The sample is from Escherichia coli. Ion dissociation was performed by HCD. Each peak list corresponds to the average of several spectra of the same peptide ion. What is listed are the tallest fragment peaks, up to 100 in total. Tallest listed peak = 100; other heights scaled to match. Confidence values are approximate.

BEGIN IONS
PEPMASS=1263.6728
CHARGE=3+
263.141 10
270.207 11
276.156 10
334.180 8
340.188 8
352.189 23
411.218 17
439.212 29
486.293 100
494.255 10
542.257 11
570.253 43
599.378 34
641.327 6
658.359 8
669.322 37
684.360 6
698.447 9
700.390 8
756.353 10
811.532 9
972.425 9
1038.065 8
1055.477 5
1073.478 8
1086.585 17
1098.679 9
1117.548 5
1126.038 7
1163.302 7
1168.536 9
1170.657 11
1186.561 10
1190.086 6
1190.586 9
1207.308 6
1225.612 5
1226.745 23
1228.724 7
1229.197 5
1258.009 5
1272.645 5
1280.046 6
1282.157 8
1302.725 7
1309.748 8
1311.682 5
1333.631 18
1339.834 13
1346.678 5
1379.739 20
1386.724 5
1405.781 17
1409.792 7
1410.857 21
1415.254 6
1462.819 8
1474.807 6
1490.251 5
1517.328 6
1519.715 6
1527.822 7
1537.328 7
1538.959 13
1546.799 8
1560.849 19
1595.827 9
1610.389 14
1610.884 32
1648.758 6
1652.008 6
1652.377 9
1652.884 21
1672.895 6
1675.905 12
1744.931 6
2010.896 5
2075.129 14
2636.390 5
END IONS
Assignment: VAMHMVSSETLFWETMEKLKALGASSILVLPIEK
How sure: confident, 99%
Matched intensity: 66%
Protein's organism: Escherichia coli
Order not fixed by the main ion series: V1-M3, S8-E9, T15-L19, G23-A24, S25-I27, P31-I32, E33-K34
Assignments: 276.16 = y2+ | 340.19 = PIE internal | 411.22 = a4+ | 439.21 = b4+ | 486.29 = y4+ | 542.26 = a5+ | 570.25 = b5+ | 599.38 = y5+ | 641.33 = a6+ | 669.32 = b6+ | 698.45 = y6+ | 756.35 = b7+ | 811.53 = y7+ | 972.43 = b9+ | 1055.48 = b10-H2O+ | 1073.48 = b10+ | 1098.68 = y10+ | 1126.04 = b19++ | 1163.30 = y31+++ | 1186.56 = b11+ | 1190.09 = b20++ | 1190.59 = b20++ M+1 | 1225.61 = b21++ | 1226.75 = y12+ | 1258.01 = precursor-NH3+++ | 1282.16 = b22++ | 1333.63 = b12+ | 1339.83 = y13+ | 1410.86 = y14+ | 1517.33 = y27++ | 1519.72 = b13+ | 1538.96 = y15+ | 1560.85 = y28++ | 1595.83 = b29++ | 1610.39 = y29++ | 1610.88 = y29++ M+1 | 1648.76 = b14+ | 1652.38 = b30++ | 1652.88 = b30++ M+1 | 1675.91 = y30++